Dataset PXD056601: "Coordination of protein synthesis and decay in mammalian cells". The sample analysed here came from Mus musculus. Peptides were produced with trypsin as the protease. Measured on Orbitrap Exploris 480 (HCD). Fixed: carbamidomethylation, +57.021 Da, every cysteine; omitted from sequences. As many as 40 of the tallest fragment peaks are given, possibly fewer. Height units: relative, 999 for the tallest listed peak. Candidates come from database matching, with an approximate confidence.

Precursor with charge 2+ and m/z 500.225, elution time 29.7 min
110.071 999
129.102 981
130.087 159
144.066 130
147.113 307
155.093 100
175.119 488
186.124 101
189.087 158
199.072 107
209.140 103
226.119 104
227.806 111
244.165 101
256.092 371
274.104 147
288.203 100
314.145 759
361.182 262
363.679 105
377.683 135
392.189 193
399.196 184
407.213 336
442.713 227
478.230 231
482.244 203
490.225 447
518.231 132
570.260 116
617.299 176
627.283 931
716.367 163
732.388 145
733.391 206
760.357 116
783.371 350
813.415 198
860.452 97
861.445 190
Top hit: DTGVHEGER
Confidence: firm, 99%
Modifications: none
Elemental formula: C39H62N14O17
Calculated monoisotopic mass: 998.4417 Da
Matched intensity: 53%
Bonds covered: 7 of 8
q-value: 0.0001
Stretches of unproven order: G7-E8
Fragment annotation: 110.071 = immonium H, 175.119 = y1+, 189.087 = a2+, 199.072 = b2-H2O+, 256.092 = b3-H2O+, 274.104 = b3+, 314.145 = y5++, 361.182 = y3+, 363.679 = y6++, 392.189 = y7++, 442.713 = y8++, 490.225 = y4+, 627.283 = y5+, 783.371 = y7+